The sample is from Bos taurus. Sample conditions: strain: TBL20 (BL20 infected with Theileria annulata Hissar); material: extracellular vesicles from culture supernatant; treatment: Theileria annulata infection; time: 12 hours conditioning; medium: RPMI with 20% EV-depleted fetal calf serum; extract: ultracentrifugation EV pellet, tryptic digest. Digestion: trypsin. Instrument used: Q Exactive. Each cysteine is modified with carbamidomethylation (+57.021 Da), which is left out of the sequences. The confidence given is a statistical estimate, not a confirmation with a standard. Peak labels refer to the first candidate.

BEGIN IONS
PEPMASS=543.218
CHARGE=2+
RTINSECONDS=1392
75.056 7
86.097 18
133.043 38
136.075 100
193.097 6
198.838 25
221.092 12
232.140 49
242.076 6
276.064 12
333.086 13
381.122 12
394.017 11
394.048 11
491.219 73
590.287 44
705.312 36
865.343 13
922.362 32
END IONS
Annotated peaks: {"133.043": "C(cam) immonium", "136.075": "Y immonium", "193.097": "a2", "221.092": "b2", "232.140": "y2", "276.064": "int(CD)", "333.086": "int(GCD)", "381.122": "b3", "491.219": "y5", "590.287": "y6", "705.312": "y7", "865.343": "y8", "922.362": "y9"}
Sequence: YGCDVGSDGR, near certain, 99%
Modifications: only the fixed ones; Chemical formula: C42H64N14O18S; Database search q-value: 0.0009; Order not fixed by the main ion series: G6-D8, G9-R10